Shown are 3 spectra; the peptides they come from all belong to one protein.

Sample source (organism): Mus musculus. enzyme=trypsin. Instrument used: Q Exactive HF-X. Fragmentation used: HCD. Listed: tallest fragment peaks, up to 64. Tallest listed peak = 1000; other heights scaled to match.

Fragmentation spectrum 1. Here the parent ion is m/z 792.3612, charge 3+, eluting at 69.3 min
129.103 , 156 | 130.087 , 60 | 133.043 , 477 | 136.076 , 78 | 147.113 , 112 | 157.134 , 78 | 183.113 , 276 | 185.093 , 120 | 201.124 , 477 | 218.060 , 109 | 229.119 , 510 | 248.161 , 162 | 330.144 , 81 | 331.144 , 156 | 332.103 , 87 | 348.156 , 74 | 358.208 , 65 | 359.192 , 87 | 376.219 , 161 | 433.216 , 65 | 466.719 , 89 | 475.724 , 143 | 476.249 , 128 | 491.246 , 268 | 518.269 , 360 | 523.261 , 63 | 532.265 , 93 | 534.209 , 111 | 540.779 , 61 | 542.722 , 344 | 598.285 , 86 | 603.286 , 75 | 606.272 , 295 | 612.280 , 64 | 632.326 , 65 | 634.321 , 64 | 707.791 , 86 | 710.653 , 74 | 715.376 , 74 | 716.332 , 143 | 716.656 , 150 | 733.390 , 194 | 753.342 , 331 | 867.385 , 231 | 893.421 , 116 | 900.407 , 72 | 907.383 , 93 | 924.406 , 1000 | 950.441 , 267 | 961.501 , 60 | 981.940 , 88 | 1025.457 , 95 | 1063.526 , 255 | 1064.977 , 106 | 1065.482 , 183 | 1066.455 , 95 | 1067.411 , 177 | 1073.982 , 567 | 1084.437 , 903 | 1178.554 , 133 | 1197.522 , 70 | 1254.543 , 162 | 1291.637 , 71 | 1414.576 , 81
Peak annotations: [(129.103, "y1-H2O"), (130.087, "y1-NH3"), (133.043, "immonium C(cam)"), (136.076, "immonium Y"), (147.113, "y1"), (185.093, "internal-PS"), (201.124, "a2"), (218.060, "internal-C[Carbamidomethyl]G"), (229.119, "b2"), (248.161, "y2"), (330.144, "internal-PSY-H2O"), (331.144, "internal-C[Carbamidomethyl]GL"), (332.103, "internal-C[Carbamidomethyl]GN"), (348.156, "internal-PSY"), (358.208, "y3-H2O"), (359.192, "y3-NH3"), (376.219, "y3"), (476.249, "internal-PSYK"), (491.246, "y4"), (534.209, "y9-NH3++"), (542.722, "y9++"), (606.272, "y5"), (634.321, "internal-PSYKGT"), (707.791, "y12++"), (753.342, "y6"), (867.385, "y7"), (900.407, "y16++"), (907.383, "y8-NH3"), (924.406, "y8"), (961.501, "b9"), (981.940, "y17++"), (1025.457, "y18++"), (1064.977, "y19-H2O++"), (1065.482, "y19-H2O++ iso1"), (1067.411, "y9-NH3"), (1073.982, "y19++"), (1084.437, "y9"), (1178.554, "b11"), (1197.522, "y10"), (1254.543, "y11"), (1291.637, "b12"), (1414.576, "y12")]
Peptide: LDPSYKGTVC[Carbamidomethyl]GLC[Carbamidomethyl]GNFDDQTK (99%)

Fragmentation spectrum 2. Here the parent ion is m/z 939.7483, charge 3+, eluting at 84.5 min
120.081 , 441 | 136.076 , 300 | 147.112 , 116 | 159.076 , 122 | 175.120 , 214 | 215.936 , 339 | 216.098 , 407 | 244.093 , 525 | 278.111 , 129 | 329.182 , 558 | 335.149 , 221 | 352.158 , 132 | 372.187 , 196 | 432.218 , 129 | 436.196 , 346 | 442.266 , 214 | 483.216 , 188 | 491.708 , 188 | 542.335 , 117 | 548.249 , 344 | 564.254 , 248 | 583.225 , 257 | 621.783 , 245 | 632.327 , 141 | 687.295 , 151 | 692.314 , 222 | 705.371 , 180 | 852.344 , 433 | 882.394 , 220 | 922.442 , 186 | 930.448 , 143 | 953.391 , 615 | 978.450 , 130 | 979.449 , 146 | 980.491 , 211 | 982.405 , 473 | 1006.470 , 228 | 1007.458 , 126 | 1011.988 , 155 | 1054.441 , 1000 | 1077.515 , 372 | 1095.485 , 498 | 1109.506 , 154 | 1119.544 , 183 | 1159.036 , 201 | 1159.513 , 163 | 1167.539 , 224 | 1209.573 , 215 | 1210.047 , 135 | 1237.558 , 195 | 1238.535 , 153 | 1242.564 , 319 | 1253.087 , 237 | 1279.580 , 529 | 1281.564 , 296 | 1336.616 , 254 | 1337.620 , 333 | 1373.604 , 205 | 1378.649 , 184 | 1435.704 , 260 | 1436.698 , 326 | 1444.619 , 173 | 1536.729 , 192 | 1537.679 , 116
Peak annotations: [(120.081, "immonium F"), (136.076, "immonium Y"), (175.120, "y1"), (216.098, "internal-SQ"), (278.111, "internal-YN"), (329.182, "internal-SQI"), (335.149, "y2"), (352.158, "b3"), (436.196, "y3"), (491.708, "b9++"), (548.249, "b10++"), (564.254, "y4"), (583.225, "b5"), (621.783, "b11++"), (687.295, "b12++"), (692.314, "y5"), (852.344, "y6"), (882.394, "b15++"), (953.391, "y7"), (982.405, "b9"), (1054.441, "y8"), (1095.485, "b10"), (1167.539, "y9"), (1242.564, "b11"), (1281.564, "y10"), (1373.604, "b12"), (1444.619, "y11")]
Peptide: DVHAC[Carbamidomethyl]PSSQIFMYNLTTC[Carbamidomethyl]QQTC[Carbamidomethyl]R (99%)

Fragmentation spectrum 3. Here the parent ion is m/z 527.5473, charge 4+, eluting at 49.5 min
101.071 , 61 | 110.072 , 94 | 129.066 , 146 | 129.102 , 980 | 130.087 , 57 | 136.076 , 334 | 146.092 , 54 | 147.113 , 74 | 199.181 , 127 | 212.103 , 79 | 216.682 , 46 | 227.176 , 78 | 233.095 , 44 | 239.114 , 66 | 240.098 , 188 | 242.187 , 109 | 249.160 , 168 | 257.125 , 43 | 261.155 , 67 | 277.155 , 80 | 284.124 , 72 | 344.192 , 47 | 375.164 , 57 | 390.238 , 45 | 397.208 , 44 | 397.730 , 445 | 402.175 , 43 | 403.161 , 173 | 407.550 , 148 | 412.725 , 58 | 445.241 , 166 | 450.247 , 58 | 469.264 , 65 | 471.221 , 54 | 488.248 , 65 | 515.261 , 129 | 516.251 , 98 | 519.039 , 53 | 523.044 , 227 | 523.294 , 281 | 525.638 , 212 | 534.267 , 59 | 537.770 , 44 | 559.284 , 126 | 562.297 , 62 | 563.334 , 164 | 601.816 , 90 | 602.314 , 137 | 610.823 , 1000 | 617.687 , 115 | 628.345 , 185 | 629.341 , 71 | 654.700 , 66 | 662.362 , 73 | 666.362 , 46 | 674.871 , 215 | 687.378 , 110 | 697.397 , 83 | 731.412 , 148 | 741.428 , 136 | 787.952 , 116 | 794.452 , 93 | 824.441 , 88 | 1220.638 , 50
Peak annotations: [(101.071, "a1"), (110.072, "immonium H"), (129.102, "y1-H2O"), (130.087, "y1-NH3"), (136.076, "immonium Y"), (147.113, "y1"), (199.181, "internal-II-CO"), (212.103, "internal-NP"), (227.176, "internal-II"), (239.114, "b2-H2O"), (240.098, "b2-NH3"), (242.187, "internal-LK"), (249.160, "internal-YI-CO"), (257.125, "b2"), (261.155, "y2"), (277.155, "internal-YI"), (284.124, "internal-PGE"), (344.192, "y6++"), (390.238, "internal-YII"), (397.208, "internal-PGEI"), (402.175, "b3-H2O"), (403.161, "b3-NH3"), (407.550, "y11+++"), (412.725, "y7++"), (445.241, "y4"), (450.247, "y12+++"), (469.264, "y8++"), (515.261, "b4-H2O"), (523.044, "precursor-H2O++++"), (523.294, "precursor-NH3++++"), (525.638, "y14+++"), (534.267, "internal-PGEIH"), (559.284, "y5"), (562.297, "y10++"), (563.334, "y15+++"), (601.816, "y11-H2O++"), (602.314, "y11-NH3++"), (610.823, "y11++"), (617.687, "y16+++"), (628.345, "b5-H2O"), (662.362, "internal-PGEIHK"), (666.362, "y12-NH3++"), (674.871, "y12++"), (687.378, "y6"), (731.412, "y13++"), (741.428, "b6-H2O"), (787.952, "y14++"), (824.441, "y7"), (1220.638, "y11")]
Peptide: QQYIILKPGEIHKNPSNK (99%)

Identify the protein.
Mucin-2 (Muc2, Q80Z19).